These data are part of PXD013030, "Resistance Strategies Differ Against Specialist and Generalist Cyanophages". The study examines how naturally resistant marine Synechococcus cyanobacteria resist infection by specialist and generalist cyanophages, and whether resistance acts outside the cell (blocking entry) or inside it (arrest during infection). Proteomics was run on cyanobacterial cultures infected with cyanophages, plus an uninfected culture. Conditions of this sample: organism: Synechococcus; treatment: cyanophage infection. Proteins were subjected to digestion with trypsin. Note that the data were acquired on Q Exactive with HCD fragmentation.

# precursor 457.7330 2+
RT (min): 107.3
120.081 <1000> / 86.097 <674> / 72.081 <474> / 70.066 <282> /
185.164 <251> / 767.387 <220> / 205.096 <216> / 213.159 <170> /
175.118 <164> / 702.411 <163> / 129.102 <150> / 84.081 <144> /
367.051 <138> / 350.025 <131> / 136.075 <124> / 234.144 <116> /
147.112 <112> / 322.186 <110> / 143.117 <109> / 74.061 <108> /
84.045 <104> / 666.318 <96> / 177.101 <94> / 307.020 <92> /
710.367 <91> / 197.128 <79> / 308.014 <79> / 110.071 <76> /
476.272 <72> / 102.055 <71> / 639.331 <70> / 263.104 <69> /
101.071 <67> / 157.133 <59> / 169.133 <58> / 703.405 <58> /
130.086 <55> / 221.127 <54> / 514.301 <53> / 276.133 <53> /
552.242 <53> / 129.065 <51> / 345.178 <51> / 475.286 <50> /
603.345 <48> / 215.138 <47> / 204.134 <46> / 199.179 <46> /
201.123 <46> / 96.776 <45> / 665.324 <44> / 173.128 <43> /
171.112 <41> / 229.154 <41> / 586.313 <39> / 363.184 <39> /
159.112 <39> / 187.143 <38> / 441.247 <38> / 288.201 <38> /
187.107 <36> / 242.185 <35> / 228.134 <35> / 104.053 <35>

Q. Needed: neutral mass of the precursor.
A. 913.451 Da [(m/z − 1.00728) × 2].

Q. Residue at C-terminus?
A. Lysine (K).

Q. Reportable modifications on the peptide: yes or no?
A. Negative.

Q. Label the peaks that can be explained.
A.
mz,ion
147.112,y1 +K
234.144,y2 +S
363.184,y3 +E
476.272,y4 +L
639.331,y5 +Y
710.367,y6 +A
767.387,y7 +G
205.096,b2 +FG
276.133,b3 +A
129.102,y1-18
130.086,y1-17
345.178,y3-18
177.101,a2
101.071,int(GA-28)
129.065,int(GA)
84.045,imm. E-18
84.081,imm. K-17
86.097,imm. L/I
102.055,imm. E
120.081,imm. F
136.075,imm. Y

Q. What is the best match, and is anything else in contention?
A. FGAYLESK (prob. 99%)